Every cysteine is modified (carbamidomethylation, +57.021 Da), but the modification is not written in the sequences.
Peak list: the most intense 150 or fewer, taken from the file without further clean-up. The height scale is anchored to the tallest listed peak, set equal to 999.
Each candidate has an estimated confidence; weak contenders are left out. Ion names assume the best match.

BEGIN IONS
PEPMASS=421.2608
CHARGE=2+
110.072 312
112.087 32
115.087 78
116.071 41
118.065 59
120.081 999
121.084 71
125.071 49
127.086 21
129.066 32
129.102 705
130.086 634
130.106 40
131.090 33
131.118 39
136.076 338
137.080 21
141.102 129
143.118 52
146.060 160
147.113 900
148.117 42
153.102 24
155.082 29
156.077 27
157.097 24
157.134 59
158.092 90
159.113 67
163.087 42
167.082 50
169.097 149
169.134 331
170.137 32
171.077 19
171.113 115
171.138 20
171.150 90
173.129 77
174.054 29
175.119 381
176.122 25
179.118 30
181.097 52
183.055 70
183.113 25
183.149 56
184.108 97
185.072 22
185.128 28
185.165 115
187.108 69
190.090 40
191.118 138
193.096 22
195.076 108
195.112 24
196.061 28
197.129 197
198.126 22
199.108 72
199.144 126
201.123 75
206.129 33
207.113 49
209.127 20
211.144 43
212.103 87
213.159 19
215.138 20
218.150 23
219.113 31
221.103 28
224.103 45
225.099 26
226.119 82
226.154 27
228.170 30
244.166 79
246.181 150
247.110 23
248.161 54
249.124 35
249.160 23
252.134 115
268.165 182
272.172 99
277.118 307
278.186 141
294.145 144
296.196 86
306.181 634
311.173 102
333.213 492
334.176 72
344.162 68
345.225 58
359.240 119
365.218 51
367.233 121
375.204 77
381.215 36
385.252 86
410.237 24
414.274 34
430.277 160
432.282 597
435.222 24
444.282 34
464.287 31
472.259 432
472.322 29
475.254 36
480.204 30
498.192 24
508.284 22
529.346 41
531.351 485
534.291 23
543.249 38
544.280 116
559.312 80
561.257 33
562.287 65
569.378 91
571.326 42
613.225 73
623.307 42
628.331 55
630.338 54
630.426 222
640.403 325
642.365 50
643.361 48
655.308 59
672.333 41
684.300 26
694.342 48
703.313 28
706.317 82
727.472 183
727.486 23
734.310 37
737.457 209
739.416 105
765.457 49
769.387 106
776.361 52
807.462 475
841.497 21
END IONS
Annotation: y1 (147.11) | y1-H2O (129.10) | y1-NH3 (130.09) | y4 (432.28) | y3 (333.21) | y5 (531.35) | y7 (727.47) | y2 (246.18) | b3-NH3 (294.15) | b2-NH3 (195.08) | b3 (311.17) | a2 (184.11) | b2 (212.10) | int PVV (296.20) | y1 13C (148.12) | y1-H2O 13C (130.11) | y4-H2O (414.27) | y1-NH3 13C (131.09) | y2-H2O (228.17) | b4 (410.24)
Peptide call: NPVVVSVK
Probability correct: 0.99
Chemical formula: C38H68N10O11
Monoisotopic mass: 840.5069 Da
Matched intensity: 30%
Bonds covered: 7 of 7
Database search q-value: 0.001

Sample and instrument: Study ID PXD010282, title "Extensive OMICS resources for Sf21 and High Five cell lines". Species in the dataset: Spodoptera frugiperda and Trichoplusia ni. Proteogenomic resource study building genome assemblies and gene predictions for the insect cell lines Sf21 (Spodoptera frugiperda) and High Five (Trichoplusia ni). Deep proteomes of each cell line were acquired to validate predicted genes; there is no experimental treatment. Sample details: strain: Sf21; material: cells; extract: tryptic peptides, high pH reversed-phase prefractionated; method: MaxQuant Andromeda peak list, HCD FTMS. Proteolytic enzyme: trypsin. The peak lists were processed by MaxQuant, which moves fragments of known charge to their 1+ m/z.